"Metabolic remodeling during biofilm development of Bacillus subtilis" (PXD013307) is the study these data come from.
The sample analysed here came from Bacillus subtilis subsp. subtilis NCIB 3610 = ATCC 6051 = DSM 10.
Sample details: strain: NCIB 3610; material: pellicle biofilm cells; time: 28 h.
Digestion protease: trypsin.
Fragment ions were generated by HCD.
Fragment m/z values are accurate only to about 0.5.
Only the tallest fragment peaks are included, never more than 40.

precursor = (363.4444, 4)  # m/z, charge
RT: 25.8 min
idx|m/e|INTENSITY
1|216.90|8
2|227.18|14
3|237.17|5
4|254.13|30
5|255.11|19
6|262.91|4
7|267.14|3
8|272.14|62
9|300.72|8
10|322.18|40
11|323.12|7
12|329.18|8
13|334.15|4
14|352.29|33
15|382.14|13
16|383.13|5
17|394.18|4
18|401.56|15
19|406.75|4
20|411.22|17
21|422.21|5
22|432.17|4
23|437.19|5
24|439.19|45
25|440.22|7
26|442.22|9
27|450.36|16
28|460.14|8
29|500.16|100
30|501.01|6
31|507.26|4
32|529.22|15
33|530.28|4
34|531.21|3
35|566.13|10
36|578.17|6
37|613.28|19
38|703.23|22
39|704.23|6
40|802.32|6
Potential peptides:
1. RPQGIPVHEDFR 0.99
PTMs: none; Formula: C64H99N21O18; Monoisotopic mass: 1449.7477 Da; Precursor error: +0.5 ppm; Bonds covered: 9 of 11; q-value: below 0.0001; Protein match: Putative NADP-dependent oxidoreductase YfmJ (yfmJ, O34812); Residues: 13-24; Measured neutral mass: 1449.748 Da; Residues the ladder does not order: R1-P2, F11-R12
Annotated peaks: b2-NH3 (237.17) | b2 (254.13) | y7(3+) (300.72) | y2 (322.18) | y5(2+) (352.29) | b3 (382.14) | y6(2+) (401.56) | a4 (411.22) | b4-NH3 (422.21) | y3 (437.19) | b4 (439.19) | b4 M+1 (440.22) | y7(2+) (450.36) | y4 (566.13) | y5 (703.23) | y5 M+1 (704.23) | y6 (802.32)